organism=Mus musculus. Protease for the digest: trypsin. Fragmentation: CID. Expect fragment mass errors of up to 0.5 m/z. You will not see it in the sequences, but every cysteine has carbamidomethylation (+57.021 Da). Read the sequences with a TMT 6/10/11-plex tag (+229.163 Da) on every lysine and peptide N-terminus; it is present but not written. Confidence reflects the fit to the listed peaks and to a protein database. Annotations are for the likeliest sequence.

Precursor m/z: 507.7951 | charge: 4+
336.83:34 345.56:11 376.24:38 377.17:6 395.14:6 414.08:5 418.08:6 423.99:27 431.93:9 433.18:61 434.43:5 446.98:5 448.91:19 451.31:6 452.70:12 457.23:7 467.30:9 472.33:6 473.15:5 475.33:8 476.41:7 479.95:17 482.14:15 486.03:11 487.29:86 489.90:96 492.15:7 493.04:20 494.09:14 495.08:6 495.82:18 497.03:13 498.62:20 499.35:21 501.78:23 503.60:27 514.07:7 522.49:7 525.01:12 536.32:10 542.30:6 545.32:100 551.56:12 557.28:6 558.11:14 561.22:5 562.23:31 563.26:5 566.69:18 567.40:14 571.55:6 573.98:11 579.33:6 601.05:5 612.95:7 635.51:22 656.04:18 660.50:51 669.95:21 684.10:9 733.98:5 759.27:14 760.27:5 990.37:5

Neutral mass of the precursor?
Evaluating 4 × (m/z − 1.00728) gives 2027.151 Da.

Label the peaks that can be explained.
376.24: y1 +K
562.23: y2 +W
345.56: y3^2+ +Q
493.04: y6^2+ +ASH
566.69: y7^2+ +F
635.51: y8^2+ +H
423.99: y8^3+
561.22: b3 +LFA
660.50: b4 +V
759.27: b5 +V
448.91: b6^2+ +H
522.49: b7^2+ +F
669.95: b10^2+ +ASH
733.98: b11^2+ +Q
489.90: y10^3+ or b11^3+
377.17: y1 iso1
563.26: y2 iso1
760.27: b5 iso1

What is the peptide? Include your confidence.
1. LFAVVHFASHQWK [99%]

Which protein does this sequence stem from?
Large ribosomal subunit protein bL21m (Mrpl21, Q9D1N9), residues 99 to 111.